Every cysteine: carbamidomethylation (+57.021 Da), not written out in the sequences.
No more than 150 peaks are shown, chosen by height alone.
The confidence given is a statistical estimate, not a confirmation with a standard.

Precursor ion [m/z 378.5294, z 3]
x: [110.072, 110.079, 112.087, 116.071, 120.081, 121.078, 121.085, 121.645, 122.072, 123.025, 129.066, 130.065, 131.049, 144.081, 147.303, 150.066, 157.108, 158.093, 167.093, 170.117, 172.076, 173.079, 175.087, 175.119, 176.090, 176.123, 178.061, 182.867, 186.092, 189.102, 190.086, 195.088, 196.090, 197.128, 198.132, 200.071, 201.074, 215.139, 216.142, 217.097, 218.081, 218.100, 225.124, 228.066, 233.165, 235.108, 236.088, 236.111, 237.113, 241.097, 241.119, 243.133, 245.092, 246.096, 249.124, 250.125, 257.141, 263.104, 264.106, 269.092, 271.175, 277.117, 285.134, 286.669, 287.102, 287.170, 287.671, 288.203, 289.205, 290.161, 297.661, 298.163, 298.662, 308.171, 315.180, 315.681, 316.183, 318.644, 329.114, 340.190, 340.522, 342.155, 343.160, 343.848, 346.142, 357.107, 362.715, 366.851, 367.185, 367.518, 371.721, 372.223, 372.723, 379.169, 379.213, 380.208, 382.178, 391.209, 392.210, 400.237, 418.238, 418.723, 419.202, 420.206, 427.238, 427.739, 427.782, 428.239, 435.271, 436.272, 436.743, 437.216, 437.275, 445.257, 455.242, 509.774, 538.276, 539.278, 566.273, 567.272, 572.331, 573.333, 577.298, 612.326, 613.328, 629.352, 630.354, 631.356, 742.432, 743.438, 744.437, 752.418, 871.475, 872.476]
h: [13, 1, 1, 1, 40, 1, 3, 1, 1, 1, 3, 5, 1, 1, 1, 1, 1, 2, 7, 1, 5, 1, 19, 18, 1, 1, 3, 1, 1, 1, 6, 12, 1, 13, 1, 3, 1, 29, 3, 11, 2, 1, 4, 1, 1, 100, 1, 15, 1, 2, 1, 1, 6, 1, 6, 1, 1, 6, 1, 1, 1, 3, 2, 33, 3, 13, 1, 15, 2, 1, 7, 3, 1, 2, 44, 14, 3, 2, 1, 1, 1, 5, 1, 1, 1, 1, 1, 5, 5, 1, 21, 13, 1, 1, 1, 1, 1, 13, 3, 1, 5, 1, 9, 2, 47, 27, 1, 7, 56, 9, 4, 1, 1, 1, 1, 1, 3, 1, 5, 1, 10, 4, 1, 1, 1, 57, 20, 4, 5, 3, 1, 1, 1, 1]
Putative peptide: DFEIGHFLR, almost certain, 99%
PTMs: none; Molecular formula: C53H76N14O14; Mass error: -0.2 ppm; Cleavages seen: 8 of 8; Observed mass: 1132.566 Da; Order not fixed by the main ion series: none
Assignments: {"175.119": "y1", "288.203": "y2", "435.271": "y3", "572.331": "y4", "286.669": "y4++", "629.352": "y5", "315.180": "y5++", "742.432": "y6", "371.721": "y6++", "871.475": "y7", "509.774": "y8++", "340.190": "y8+++", "263.104": "b2", "157.108": "y1-H2O", "158.093": "y1-NH3", "271.175": "y2-NH3", "612.326": "y5-NH3", "427.238": "y7-H2O++", "245.092": "b2-H2O", "235.108": "a2", "167.093": "internal GH-CO", "195.088": "internal GH", "215.139": "internal EI-CO", "225.124": "internal EI-H2O", "243.133": "internal EI", "249.124": "internal FE-CO", "257.141": "internal HF-CO", "277.117": "internal FE", "285.134": "internal HF", "308.171": "internal IGH", "342.155": "internal GHF", "437.216": "internal EIGH", "455.242": "internal IGHF", "110.072": "immonium H", "112.087": "immonium R-NH3", "120.081": "immonium F", "121.085": "immonium F isotope", "176.123": "y1 isotope", "196.090": "internal GH isotope", "216.142": "internal EI-CO isotope", "236.111": "a2 isotope", "237.113": "a2 2nd isotope", "246.096": "b2-H2O isotope", "250.125": "internal FE-CO isotope", "264.106": "b2 isotope", "287.170": "y4++ isotope", "287.671": "y4++ 2nd isotope", "289.205": "y2 isotope", "315.681": "y5++ isotope", "316.183": "y5++ 2nd isotope", "340.522": "y8+++ isotope", "343.160": "internal GHF isotope", "372.223": "y6++ isotope", "372.723": "y6++ 2nd isotope", "427.739": "y7-H2O++ isotope", "428.239": "y7-H2O++ 2nd isotope", "436.272": "y3 isotope", "437.275": "y3 2nd isotope", "573.333": "y4 isotope", "630.354": "y5 isotope", "631.356": "y5 2nd isotope", "743.438": "y6 isotope", "744.437": "y6 2nd isotope", "872.476": "y7 isotope"}

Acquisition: Sample: Homo sapiens. The technique used to fragment the peptides was HCD.